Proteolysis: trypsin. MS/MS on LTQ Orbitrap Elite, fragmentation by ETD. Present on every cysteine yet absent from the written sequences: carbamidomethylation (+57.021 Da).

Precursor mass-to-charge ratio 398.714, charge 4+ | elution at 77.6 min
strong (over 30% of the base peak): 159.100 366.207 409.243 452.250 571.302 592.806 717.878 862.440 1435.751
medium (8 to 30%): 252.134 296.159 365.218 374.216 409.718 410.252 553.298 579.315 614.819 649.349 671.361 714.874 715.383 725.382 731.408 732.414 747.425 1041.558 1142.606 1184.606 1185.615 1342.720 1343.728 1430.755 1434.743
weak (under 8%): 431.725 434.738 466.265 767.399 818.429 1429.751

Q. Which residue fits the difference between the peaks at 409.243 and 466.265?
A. For a gap of 57.022, the match is glycine (G), with residue mass 57.021.

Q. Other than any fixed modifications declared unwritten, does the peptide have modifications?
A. Modifications to report: none.

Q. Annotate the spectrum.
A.
ion	m/z
z1	159.100
c2	252.134
z2	296.159
c3	365.218
z7^2+	366.207
z3	409.243
z3+1	410.252
c8^2+	431.725
z8^2+	434.738
c4	452.250
z4	466.265
c5	553.298
z11^2+	571.302
c12^2+	592.806
z12^2+	614.819
c13^2+	649.349
z13^2+	671.361
z14^2+	714.874
c14^2+	717.878
c7	725.382
z7	731.408
z7+1	732.414
y7	747.425
c8	862.440
z10+1	1041.558
z11+1	1142.606
c12	1184.606
c12 isotope	1185.615
z13+1	1342.720
z13+1 isotope	1343.728
z14+1	1429.751
z14+1 isotope	1430.755
c14	1434.743

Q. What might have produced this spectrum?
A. FSLSTATHAPPGLHR, probability 0.99

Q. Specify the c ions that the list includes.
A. c2, c3, c4, c5, c7, c8, c12, c13 and c14.

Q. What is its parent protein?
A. Liprin-alpha 4 (Ppfia4, B8QI36), residues 494 to 508.

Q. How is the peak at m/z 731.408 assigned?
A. The ion z7 accounts for m/z 731.408: the last 7 residues (APPGLHR), charge 1+.